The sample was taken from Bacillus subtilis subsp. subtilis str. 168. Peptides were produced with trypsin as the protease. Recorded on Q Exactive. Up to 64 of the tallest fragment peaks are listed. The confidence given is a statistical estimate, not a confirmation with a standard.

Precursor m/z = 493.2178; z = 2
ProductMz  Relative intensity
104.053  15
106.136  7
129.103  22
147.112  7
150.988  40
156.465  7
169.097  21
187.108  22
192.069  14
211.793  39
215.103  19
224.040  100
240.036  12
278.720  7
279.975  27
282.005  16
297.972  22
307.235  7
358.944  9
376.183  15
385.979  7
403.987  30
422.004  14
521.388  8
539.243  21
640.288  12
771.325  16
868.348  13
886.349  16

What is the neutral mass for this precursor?
Multiplying (m/z − 1.00728) by 2 gives a neutral mass of 984.421 Da.

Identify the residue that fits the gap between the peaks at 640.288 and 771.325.
The observed gap, 131.037, agrees with the residue mass of methionine (M), 131.040.

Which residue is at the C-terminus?
Lysine, K.

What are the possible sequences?
VDMTYNDK
Estimated probability: 99%

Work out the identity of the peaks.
{"147.112": "y1", "376.183": "y3", "539.243": "y4", "640.288": "y5", "771.325": "y6", "886.349": "y7", "215.103": "b2", "129.103": "y1-H2O", "868.348": "y7-H2O", "187.108": "a2", "104.053": "M immonium"}